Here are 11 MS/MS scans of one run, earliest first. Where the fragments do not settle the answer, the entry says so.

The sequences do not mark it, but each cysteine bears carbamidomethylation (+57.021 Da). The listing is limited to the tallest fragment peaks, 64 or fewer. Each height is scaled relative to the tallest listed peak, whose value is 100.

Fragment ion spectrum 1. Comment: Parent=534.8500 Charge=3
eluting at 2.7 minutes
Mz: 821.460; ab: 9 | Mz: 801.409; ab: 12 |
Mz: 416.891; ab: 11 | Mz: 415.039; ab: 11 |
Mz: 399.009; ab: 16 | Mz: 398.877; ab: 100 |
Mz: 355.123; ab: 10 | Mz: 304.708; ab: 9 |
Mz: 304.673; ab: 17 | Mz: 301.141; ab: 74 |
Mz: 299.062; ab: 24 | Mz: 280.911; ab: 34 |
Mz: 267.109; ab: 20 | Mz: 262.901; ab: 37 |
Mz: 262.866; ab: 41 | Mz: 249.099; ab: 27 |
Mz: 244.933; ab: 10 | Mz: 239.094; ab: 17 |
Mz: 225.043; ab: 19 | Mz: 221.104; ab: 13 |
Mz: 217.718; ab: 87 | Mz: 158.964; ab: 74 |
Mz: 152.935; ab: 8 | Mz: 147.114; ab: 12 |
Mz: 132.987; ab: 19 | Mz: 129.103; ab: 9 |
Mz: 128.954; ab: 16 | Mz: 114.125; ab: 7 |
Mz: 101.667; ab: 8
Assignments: no assignments
Possible peptides: no peptide assigned

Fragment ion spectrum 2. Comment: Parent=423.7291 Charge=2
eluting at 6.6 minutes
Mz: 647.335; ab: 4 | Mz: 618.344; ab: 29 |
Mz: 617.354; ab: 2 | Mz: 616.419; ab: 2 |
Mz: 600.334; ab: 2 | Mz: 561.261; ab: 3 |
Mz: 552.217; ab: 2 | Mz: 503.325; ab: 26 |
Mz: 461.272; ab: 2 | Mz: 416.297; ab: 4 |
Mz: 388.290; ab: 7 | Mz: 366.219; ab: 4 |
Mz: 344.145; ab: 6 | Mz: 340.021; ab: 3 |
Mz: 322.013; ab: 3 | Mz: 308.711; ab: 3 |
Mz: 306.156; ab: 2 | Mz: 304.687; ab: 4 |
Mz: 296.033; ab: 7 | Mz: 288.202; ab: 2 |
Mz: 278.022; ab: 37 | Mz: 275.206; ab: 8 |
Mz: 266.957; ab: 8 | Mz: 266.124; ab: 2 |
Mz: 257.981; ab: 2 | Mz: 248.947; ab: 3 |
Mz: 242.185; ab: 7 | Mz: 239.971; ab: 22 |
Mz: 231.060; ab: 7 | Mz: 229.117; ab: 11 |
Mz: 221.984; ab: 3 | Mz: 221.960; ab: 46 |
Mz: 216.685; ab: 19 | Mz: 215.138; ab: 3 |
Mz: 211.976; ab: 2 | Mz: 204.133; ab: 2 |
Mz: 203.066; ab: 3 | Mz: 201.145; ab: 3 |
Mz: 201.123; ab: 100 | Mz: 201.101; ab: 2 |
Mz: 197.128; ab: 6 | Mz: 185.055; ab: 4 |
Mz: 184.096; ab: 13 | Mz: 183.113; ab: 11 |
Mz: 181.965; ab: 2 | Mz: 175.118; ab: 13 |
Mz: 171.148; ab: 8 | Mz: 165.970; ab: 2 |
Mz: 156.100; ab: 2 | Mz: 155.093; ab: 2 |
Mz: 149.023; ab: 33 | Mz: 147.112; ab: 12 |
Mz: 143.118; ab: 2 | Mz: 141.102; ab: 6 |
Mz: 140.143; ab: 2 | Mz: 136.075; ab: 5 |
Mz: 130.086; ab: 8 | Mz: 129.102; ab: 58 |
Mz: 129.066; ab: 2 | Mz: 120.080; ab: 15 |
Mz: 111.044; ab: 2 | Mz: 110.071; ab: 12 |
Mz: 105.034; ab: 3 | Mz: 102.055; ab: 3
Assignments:
* 147.112 = y1 +K
* 275.206 = y2 +K
* 388.290 = y3 +L
* 503.325 = y4 +D
* 618.344 = y5 +D
* 366.219 = y6++ +L
* 229.117 = b2 +DL
* 344.145 = b3 +D
* 129.102 = y1-H2O
* 130.086 = y1-NH3
* 600.334 = y5-H2O
* 201.123 = a2
Possible peptides:
  DLDDLKK 90%
Calculated mass: 845.4494 Da

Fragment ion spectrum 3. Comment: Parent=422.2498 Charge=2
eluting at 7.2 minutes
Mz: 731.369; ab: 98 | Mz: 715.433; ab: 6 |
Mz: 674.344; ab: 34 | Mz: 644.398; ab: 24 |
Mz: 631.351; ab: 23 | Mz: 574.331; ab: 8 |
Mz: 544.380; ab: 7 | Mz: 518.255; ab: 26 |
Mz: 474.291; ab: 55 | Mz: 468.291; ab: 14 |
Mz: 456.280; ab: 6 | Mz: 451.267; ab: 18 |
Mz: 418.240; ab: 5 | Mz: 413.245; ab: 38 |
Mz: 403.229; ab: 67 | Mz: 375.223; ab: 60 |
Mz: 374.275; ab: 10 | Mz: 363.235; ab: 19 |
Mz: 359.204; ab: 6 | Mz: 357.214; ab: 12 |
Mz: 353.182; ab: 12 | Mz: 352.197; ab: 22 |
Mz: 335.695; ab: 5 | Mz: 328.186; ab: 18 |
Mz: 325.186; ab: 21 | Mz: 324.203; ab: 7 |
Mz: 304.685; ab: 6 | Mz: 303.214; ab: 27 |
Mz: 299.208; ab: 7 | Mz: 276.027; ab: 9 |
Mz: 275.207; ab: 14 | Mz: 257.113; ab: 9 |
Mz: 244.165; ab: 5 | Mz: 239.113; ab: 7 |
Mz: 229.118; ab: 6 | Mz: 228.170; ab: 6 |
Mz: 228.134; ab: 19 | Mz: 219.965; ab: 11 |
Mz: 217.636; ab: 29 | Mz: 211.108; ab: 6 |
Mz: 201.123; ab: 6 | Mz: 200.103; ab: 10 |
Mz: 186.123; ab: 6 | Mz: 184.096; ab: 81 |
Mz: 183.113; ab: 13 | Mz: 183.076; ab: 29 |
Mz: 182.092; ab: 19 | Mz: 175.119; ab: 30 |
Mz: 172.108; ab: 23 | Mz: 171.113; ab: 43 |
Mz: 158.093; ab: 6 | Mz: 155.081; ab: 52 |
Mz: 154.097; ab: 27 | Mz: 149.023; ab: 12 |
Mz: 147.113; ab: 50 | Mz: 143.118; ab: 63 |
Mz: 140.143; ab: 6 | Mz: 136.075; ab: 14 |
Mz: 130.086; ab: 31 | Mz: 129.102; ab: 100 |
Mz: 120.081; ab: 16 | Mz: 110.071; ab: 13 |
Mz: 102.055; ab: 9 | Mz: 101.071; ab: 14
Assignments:
* 147.113 = y1 +K
* 375.223 = y2 +K(succ)
* 474.291 = y3 +V
* 644.398 = y5 +GL
* 715.433 = y6 +A
* 200.103 = b2 +QA
* 129.102 = y1-H2O
* 130.086 = y1-NH3
* 357.214 = y2-H2O
* 456.280 = y3-H2O
* 182.092 = b2-H2O
* 183.076 = b2-NH3
* 239.113 = b3-H2O
* 352.197 = b4-H2O
* 353.182 = b4-NH3
* 451.267 = b5-H2O
* 101.071 = a1
* 172.108 = a2
* 413.245 = precursor-H2O++
Possible peptides:
  QAGLVK(succ)K 95%
Calculated mass: 842.4862 Da

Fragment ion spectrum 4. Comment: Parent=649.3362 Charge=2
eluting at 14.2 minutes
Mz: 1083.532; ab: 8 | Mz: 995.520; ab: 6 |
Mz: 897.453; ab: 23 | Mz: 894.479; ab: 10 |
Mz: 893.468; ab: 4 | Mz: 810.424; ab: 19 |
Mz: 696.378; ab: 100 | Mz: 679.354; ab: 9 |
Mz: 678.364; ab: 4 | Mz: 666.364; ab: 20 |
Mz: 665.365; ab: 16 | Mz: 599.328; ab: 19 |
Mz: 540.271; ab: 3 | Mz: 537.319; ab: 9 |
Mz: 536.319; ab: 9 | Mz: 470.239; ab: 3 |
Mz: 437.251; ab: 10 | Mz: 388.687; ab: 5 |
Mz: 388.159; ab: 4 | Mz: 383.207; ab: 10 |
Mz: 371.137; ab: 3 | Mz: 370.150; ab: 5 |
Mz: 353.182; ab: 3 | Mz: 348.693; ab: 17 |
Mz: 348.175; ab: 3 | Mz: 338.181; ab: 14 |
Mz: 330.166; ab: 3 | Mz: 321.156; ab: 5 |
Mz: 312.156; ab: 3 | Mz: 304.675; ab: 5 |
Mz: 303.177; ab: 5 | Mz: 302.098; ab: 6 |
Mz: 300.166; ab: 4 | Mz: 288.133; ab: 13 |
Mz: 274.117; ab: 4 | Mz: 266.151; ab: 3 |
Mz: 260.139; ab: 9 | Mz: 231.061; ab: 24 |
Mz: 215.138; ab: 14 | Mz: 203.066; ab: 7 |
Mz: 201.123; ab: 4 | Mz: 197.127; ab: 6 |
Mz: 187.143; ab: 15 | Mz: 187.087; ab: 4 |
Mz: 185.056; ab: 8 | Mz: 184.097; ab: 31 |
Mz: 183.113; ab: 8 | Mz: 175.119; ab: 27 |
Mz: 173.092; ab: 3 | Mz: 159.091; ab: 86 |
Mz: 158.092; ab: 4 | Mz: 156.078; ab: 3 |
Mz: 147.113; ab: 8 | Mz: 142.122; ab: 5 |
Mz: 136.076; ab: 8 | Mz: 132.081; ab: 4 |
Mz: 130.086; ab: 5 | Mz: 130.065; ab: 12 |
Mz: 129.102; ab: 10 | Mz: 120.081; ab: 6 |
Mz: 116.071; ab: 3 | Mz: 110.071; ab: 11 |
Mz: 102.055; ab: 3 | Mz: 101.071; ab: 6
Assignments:
* 175.119 = y1 +R
* 303.177 = y3 +GA
* 599.328 = y6 +PAQ
* 300.166 = y6++
* 696.378 = y7 +P
* 348.693 = y7++
* 810.424 = y8 +N
* 897.453 = y9 +S
* 1083.532 = y10 +W
* 215.138 = b2 +IT
* 158.092 = y1-NH3
* 679.354 = y7-NH3
* 197.127 = b2-H2O
* 383.207 = b3-H2O
* 470.239 = b4-H2O
* 187.143 = a2
* 260.139 = internal TW-CO
* 266.151 = internal PPA
* 274.117 = internal WS
* 288.133 = internal TW
* 370.150 = internal WSN-H2O
* 388.159 = internal WSN
* 101.071 = imm Q
* 159.091 = imm W
Possible peptides:
  ITWSNPPAQGAR 98%
Calculated mass: 1296.6575 Da

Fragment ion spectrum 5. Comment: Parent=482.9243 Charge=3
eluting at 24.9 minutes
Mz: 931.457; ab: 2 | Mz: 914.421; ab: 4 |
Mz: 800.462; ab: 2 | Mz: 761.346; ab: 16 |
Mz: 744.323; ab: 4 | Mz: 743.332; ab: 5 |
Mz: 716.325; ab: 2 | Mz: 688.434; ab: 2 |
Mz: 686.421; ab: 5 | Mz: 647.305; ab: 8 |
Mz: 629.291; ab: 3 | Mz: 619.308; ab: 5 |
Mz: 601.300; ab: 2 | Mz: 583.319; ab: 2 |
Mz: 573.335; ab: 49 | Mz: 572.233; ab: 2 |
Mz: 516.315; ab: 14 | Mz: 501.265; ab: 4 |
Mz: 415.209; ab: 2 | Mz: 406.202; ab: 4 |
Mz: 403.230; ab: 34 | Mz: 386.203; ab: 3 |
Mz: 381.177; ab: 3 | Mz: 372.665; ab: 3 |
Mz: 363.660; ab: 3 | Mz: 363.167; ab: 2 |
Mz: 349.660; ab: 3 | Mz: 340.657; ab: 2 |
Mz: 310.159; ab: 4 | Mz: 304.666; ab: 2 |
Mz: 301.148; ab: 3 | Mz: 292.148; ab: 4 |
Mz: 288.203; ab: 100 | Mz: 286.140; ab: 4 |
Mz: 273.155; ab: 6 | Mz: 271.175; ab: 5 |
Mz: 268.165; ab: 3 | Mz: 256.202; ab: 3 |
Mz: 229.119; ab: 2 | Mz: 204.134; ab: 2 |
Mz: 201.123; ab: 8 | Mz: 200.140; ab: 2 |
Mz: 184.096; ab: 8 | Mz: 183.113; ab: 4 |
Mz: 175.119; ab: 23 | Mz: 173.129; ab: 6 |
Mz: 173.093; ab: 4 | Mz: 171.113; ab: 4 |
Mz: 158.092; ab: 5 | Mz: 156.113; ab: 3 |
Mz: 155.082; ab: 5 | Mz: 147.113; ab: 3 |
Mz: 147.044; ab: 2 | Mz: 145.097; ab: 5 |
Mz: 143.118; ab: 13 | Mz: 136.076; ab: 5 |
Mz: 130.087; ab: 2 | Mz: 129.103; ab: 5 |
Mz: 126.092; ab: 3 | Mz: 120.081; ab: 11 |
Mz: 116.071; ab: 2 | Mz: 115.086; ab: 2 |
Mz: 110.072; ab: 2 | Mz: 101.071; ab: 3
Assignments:
* 175.119 = y1 +R
* 403.230 = y2 +K(succ)
* 516.315 = y3 +L
* 686.421 = y5 +GI
* 761.346 = b6
* 381.177 = b6++
* 931.457 = b8 +GI
* 158.092 = y1-NH3
* 386.203 = y2-NH3
* 743.332 = b6-H2O
* 744.323 = b6-NH3
* 372.665 = b6-NH3++
* 914.421 = b8-NH3
* 101.071 = a1
* 200.140 = a2
Possible peptides:
  QVKEM(ox)EGILK(succ)R 35%

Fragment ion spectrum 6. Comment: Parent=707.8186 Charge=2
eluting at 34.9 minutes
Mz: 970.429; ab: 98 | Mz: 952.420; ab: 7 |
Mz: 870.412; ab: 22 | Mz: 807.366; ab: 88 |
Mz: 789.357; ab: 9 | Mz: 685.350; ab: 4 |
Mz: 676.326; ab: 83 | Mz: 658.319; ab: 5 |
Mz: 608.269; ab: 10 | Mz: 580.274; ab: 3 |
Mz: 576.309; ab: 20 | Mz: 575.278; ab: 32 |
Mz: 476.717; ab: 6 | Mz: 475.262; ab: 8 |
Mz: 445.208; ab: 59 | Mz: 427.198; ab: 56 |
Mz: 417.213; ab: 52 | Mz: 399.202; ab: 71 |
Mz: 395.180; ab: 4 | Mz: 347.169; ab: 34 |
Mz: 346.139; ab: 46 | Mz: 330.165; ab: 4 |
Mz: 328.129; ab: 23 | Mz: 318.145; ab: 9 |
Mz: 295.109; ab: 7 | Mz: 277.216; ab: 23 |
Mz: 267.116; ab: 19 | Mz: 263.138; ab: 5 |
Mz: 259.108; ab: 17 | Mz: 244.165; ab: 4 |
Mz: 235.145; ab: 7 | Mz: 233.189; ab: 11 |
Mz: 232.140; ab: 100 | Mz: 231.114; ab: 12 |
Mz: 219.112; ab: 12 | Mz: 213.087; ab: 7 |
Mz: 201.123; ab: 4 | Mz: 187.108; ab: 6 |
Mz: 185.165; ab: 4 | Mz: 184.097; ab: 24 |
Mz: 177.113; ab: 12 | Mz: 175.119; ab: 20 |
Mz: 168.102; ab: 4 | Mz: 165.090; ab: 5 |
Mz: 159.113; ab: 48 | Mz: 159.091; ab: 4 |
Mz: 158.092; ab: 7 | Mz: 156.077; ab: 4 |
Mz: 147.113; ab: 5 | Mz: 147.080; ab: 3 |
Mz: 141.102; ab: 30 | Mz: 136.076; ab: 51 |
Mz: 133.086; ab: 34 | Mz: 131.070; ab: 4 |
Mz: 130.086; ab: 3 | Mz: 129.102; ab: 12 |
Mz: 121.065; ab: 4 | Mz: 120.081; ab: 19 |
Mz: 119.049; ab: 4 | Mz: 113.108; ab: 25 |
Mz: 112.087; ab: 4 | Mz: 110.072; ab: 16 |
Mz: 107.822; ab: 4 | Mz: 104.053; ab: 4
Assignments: no assignments
Possible peptides: no reliable match

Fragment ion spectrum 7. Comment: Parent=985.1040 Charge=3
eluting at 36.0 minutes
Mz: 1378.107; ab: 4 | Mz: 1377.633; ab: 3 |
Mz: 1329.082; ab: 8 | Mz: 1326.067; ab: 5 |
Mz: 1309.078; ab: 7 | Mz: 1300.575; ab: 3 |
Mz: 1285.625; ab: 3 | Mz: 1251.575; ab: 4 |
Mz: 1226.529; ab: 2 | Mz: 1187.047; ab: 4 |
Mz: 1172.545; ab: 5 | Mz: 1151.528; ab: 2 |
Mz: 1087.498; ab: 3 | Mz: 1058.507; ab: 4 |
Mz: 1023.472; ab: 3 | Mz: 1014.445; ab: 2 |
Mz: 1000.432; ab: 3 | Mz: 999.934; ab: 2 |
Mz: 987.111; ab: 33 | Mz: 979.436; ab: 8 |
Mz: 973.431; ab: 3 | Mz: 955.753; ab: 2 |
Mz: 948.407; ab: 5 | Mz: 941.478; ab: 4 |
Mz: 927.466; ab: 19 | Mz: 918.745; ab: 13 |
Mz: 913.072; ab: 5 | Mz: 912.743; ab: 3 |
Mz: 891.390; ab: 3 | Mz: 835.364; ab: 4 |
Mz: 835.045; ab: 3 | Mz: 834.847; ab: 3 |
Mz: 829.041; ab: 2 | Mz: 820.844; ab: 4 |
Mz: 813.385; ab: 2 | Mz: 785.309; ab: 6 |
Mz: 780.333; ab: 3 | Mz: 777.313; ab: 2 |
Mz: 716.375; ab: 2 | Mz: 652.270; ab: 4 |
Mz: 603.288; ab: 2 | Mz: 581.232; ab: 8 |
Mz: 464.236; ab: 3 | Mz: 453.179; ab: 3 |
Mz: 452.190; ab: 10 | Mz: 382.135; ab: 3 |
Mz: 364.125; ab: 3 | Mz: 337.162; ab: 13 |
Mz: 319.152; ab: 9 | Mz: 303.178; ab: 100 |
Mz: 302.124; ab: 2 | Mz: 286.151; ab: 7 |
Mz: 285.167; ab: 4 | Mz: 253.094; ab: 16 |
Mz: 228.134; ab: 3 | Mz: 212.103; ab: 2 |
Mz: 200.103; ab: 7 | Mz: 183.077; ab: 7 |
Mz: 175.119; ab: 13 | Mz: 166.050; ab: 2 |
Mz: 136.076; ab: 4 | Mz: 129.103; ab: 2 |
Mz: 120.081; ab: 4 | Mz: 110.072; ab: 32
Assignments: no assignments
Possible peptides: not identified

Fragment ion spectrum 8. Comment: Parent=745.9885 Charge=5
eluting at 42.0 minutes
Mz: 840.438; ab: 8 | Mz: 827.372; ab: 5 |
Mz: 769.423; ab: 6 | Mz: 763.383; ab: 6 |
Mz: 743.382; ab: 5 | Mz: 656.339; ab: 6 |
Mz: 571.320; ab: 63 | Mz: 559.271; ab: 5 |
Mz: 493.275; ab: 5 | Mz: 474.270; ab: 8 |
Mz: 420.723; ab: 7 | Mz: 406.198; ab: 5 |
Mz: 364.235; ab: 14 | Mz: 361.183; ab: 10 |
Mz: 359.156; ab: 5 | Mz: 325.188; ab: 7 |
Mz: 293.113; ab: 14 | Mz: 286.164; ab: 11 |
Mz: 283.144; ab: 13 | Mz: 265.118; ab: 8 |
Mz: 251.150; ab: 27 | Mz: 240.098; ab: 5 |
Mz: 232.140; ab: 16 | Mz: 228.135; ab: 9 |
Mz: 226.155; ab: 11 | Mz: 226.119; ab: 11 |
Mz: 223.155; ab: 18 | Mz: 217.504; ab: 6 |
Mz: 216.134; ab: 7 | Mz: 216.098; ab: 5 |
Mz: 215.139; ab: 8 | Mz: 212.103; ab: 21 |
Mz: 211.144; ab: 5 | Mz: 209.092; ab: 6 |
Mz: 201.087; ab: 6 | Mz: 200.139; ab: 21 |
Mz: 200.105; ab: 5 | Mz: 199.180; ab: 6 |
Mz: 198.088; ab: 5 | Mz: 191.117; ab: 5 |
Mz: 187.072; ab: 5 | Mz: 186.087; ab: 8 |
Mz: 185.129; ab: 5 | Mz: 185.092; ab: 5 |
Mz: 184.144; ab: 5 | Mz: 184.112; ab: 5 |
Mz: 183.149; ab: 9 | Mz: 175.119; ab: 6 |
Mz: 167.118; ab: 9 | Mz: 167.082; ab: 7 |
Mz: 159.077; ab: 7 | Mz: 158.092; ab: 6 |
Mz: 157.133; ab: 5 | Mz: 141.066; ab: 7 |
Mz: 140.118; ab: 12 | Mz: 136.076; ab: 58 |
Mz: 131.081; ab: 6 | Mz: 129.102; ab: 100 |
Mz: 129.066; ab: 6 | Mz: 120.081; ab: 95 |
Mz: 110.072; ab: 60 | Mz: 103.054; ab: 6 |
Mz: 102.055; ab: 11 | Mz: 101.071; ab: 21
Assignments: no assignments
Possible peptides: unassigned

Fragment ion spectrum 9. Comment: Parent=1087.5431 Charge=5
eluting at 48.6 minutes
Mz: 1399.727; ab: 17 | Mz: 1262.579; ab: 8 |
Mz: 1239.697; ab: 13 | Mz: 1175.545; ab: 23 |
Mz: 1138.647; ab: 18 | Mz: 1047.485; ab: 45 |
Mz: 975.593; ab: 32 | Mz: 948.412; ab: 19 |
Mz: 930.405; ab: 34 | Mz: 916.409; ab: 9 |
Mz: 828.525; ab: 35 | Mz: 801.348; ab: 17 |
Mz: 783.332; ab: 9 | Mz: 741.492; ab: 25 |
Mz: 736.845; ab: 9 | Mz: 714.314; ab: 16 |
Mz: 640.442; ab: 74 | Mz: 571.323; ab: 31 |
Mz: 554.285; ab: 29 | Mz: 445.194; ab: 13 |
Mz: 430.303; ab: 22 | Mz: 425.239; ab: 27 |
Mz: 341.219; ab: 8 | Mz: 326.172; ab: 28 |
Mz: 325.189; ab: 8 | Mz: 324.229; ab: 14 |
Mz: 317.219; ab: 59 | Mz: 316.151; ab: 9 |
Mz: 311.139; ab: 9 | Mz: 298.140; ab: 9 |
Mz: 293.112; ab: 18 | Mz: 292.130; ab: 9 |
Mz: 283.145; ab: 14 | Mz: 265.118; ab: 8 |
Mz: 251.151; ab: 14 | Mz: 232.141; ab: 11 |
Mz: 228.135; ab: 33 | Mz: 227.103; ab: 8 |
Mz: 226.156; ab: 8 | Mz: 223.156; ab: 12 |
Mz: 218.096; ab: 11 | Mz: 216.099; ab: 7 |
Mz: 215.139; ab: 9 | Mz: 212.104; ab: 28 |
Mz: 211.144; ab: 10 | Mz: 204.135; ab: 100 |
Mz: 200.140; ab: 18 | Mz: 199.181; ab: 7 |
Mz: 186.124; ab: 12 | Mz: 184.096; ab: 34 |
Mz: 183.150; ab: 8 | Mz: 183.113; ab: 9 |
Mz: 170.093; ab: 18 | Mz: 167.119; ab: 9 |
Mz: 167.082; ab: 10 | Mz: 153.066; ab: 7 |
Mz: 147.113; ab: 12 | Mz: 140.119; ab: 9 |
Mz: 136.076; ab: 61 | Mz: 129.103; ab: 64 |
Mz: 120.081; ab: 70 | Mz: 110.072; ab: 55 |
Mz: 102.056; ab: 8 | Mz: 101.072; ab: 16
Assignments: no assignments
Possible peptides: unidentified

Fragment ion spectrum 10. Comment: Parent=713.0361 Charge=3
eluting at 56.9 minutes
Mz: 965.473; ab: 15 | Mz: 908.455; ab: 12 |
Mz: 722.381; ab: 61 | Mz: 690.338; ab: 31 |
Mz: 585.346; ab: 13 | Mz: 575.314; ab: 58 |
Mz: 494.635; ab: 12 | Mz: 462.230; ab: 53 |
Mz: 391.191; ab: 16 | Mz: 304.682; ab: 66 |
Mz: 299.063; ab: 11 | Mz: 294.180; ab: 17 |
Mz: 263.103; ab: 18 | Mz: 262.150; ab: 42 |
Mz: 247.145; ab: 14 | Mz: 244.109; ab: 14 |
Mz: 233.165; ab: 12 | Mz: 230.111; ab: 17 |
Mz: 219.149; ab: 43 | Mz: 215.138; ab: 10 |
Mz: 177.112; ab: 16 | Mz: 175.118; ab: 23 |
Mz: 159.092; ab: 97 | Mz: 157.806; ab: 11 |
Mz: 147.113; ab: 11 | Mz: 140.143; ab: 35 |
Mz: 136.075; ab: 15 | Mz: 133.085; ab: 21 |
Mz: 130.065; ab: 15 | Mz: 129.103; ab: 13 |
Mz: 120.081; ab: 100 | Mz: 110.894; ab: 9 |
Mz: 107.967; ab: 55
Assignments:
* 175.118 = y1 +R
* 262.150 = y2 +S
* 391.191 = y3 +E
* 462.230 = y4 +A
* 575.314 = y5 +I
* 722.381 = y6 +F
* 908.455 = y7 +W
* 965.473 = y8 +G
* 690.338 = y12++
* 247.145 = b2 +FV
* 219.149 = a2
* 215.138 = internal LT
* 244.109 = internal GW
* 120.081 = imm F
* 159.092 = imm W
Possible peptides:
  FVSPLTLVADEGWFIAESR 99%
Calculated mass: 2136.0892 Da

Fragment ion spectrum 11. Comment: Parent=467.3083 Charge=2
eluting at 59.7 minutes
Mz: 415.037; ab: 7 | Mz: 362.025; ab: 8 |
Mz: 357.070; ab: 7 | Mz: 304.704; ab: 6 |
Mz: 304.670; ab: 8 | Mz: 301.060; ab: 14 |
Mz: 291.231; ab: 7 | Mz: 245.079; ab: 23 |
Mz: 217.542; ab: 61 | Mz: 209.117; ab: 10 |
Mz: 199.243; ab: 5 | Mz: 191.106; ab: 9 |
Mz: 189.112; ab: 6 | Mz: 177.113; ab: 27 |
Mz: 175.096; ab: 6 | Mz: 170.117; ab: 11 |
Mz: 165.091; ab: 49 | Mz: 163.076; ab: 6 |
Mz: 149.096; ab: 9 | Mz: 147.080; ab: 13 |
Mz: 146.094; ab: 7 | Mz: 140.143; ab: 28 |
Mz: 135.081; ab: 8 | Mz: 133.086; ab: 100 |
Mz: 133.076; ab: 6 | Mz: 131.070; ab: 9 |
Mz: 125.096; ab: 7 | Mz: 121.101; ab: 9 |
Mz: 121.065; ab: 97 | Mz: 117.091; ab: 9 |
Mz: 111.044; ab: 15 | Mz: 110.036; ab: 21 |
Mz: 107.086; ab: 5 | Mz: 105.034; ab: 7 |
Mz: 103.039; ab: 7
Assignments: no assignments
Possible peptides: not identified

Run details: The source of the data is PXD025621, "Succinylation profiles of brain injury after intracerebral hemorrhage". In terms of species, the sample is from Mus musculus. Sample details: strain: C57BL/6; material: brain tissue; treatment: sham (saline injection); time: 3 days after surgery; extract: succinyllysine-enriched peptides. Proteolytic enzyme: trypsin. Instrument: Q Exactive HF; fragmentation: HCD.